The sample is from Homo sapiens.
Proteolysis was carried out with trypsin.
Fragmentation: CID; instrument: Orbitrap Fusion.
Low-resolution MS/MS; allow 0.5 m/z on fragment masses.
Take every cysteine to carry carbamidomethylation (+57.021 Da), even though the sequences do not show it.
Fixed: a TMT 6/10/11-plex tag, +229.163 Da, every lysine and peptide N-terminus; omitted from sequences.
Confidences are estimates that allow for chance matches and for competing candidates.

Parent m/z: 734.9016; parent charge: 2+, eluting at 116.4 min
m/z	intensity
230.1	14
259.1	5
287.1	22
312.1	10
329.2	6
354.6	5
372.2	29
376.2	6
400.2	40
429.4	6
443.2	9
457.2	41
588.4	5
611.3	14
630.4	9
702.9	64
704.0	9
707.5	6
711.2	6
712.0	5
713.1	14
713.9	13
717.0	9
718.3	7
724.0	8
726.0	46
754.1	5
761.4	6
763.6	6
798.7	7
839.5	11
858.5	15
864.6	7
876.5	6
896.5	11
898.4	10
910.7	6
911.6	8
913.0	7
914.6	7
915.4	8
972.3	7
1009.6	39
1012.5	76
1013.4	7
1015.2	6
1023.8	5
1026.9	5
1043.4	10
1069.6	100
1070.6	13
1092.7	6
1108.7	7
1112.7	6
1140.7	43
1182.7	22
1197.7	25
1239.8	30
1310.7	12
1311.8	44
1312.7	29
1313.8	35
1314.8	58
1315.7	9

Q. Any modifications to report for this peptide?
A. No.

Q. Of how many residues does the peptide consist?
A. 13 residues in total.

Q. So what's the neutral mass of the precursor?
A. 1467.789 Da, where the mass equals 2 times (m/z − 1.00728).

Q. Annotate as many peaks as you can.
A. 329.2 y(3) +GPR | 630.4 y(6) +GLM | 761.4 y(7) +M | 858.5 y(8) +P | 915.4 y(9) +G | 1012.5 y(10) +P | 1069.6 y(11) +G | 1182.7 y(12) +L | 400.2 b(2) +GL | 457.2 b(3) +G | 611.3 b(5) +PG | 839.5 b(7) +PM | 896.5 b(8) +G | 1009.6 b(9) +L | 1140.7 b(10) +M | 1197.7 b(11) +G | 312.1 y(3)-NH3 | 443.2 y(4)-NH3 | 898.4 y(9)-NH3 | 259.1 a(1) | 372.2 a(2) | 429.4 a(3) | 1112.7 a(10) | 726.0 precursor-H2O^2 | 1013.4 y(10) isotope | 1070.6 y(11) isotope

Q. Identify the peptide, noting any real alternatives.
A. GLGPGPMGLMGPR [0.99]

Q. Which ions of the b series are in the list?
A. b2, b3, b5, b7, b8, b9, b10 and b11.

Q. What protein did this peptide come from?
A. Collagen alpha-2(I) chain (COL1A2, P08123), residues 87 to 99.